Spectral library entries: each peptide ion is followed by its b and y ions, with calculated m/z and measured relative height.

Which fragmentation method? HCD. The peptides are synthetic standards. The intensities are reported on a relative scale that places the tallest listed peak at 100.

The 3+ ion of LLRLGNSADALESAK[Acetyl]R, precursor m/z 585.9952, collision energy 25
175.119 | 5 = y1
227.175 | 2 = b2
316.672 | 1 = y5 2+
334.216 | 1 = b6 2+
345.224 | 8 = y2
373.214 | 9 = y6 2+
377.732 | 4 = b7 2+
383.277 | 4 = b3
408.732 | 3 = y7 2+
413.251 | 4 = b8 2+
416.262 | 15 = y3
470.764 | 39 = b9 2+
503.294 | 64 = y4
506.283 | 44 = b10 2+
562.825 | 13 = b11 2+
627.346 | 9 = b12 2+
632.336 | 100 = y5
667.425 | 4 = b6
670.862 | 3 = b13 2+
745.420 | 29 = y6
754.457 | 6 = b7
765.405 | 3 = y14 2+
816.457 | 8 = y7
825.494 | 9 = b8
931.484 | 20 = y8
940.521 | 20 = b9
1011.558 | 49 = b10
1124.642 | 10 = b11

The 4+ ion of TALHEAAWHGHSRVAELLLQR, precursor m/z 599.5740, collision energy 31
173.092 | 36 = b2
175.119 | 13 = y1
286.176 | 3 = b3
303.178 | 4 = y2
416.262 | 8 = y3
423.235 | 9 = b4
460.269 | 6 = y12 3+
505.955 | 26 = y13 3+
509.249 | 5 = b9 2+
518.596 | 2 = b14 3+
529.346 | 9 = y4
537.759 | 4 = b10 2+
552.278 | 8 = b5
567.981 | 4 = y14 3+
585.289 | 6 = b16 3+
591.660 | 6 = y15 3+
592.859 | 11 = y10 2+
606.289 | 2 = b11 2+
615.339 | 21 = y16 3+
622.983 | 4 = b17 3+
623.315 | 12 = b6
642.430 | 8 = y5
658.354 | 41 = y17 3+
660.678 | 2 = b18 3+
661.389 | 27 = y11 2+
689.899 | 100 = y12 2+
694.352 | 16 = b7
698.373 | 7 = b19 3+
704.040 | 81 = y18 3+
741.735 | 27 = y19 3+
758.429 | 36 = y13 2+
765.414 | 3 = y20 3+
777.390 | 3 = b14 2+
851.468 | 12 = y14 2+
877.430 | 3 = b16 2+
880.431 | 8 = b8
886.987 | 7 = y15 2+
922.506 | 21 = y16 2+
933.972 | 3 = b17 2+
941.578 | 2 = y8
987.027 | 23 = y17 2+
990.514 | 3 = b18 2+
1017.490 | 1 = b9

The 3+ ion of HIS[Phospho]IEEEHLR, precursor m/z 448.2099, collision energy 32
175.119 | 53 = y1
213.135 | 53 = y3 2+
251.150 | 92 = b2
277.656 | 12 = y4 2+
288.203 | 78 = y2
342.177 | 6 = y5 2+
406.698 | 9 = y6 2+
418.149 | 8 = b3
425.262 | 100 = y3
463.241 | 4 = y7 2+
531.233 | 4 = b4
554.305 | 76 = y4
660.275 | 18 = b5
683.347 | 67 = y5
789.318 | 7 = b6
812.390 | 42 = y6
918.360 | 3 = b7
925.474 | 5 = y7

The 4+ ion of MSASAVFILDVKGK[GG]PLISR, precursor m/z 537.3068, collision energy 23
219.080 | 5 = b2
262.151 | 2 = y2
293.190 | 8 = y5 2+
375.235 | 3 = y3
442.769 | 1 = y7 2+
447.273 | 10 = y11 3+
448.186 | 5 = b5
484.968 | 8 = y12 3+
506.817 | 4 = y8 2+
521.285 | 3 = b14 3+
533.991 | 8 = y13 3+
547.254 | 14 = b6
556.351 | 16 = y9 2+
567.014 | 2 = y14 3+
585.372 | 16 = y5
590.693 | 1 = y15 3+
613.864 | 66 = y10 2+
619.703 | 5 = y16 3+
643.382 | 6 = y17 3+
670.406 | 100 = y11 2+
672.393 | 12 = y18 3+
694.323 | 23 = b7
726.948 | 32 = y12 2+
781.424 | 2 = b14 2+
800.483 | 21 = y13 2+
807.407 | 8 = b8
850.017 | 3 = y14 2+
884.531 | 2 = y7
885.535 | 3 = y15 2+
929.051 | 3 = y16 2+